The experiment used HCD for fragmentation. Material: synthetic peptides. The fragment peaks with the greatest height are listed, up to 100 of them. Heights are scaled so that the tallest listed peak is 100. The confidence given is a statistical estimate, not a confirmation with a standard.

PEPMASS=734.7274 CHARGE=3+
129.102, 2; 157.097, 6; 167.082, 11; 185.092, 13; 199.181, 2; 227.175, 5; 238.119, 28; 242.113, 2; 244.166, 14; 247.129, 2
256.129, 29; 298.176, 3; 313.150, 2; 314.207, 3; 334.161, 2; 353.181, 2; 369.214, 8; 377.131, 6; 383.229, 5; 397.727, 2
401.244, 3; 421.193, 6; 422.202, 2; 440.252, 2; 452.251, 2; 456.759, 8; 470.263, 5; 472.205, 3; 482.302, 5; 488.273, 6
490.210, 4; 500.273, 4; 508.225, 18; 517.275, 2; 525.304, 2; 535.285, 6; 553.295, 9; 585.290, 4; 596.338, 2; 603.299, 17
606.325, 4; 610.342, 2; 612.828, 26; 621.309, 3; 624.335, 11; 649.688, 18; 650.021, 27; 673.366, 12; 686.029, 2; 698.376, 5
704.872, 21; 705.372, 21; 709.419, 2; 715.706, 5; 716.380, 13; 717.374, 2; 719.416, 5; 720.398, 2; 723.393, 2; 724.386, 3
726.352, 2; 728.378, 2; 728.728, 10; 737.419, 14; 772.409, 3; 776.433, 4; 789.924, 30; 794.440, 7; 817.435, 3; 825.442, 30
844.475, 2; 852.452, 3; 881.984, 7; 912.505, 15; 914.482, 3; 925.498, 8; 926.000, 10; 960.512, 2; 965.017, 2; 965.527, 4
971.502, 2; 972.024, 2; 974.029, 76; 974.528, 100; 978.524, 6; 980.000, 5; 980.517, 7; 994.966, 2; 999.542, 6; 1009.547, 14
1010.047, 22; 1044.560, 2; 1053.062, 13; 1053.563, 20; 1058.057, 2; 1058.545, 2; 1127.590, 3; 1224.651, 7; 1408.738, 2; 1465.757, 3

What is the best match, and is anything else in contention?
PSAPSLALGPSPGASPSWRAAPK
ID confidence: 0.99
Alternative assignments: none close

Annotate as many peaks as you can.
y20^2 M+1: 974.53
y20^2: 974.03
y17^2: 825.44
y16^2: 789.92
b3: 256.13
b3-H2O: 238.12
y20^3 M+1: 650.02
y12^2: 612.83
y21^2 M+1: 1010.05
y14^2 M+1: 705.37
y14^2: 704.87
y22^2 M+1: 1053.56
y20^3: 649.69
y8: 912.51
y21^2: 1009.55
y2: 244.17
b8: 737.42
y22^2: 1053.06
b2: 185.09
y21^3: 673.37
b7: 624.34
b2-H2O: 167.08
y19^2 M+1: 926.00
parent-H2O^3: 728.73
b6: 553.30
y8^2: 456.76
y19^2: 925.50
y4-NH3: 369.21
b9: 794.44
y12: 1224.65
y18^2: 881.98
y9: 999.54
b11: 978.52
b6-H2O: 535.29
a2: 157.10
b8-H2O: 719.42
b21^2: 980.00
y9^2: 500.27
b7-H2O: 606.33
b9-H2O: 776.43
y20-H2O^2 M+1: 965.53
y11: 1127.59
y15: 1465.76
y3-NH3: 298.18
y14: 1408.74
b21-NH3^2: 971.50
y1-H2O: 129.10
a6: 525.30
b11-H2O: 960.51
int. SPGA: 313.15
b5-H2O: 422.20
int. GPS: 242.11
a7: 596.34
a8: 709.42
y20-H2O^2: 965.02
b4: 353.18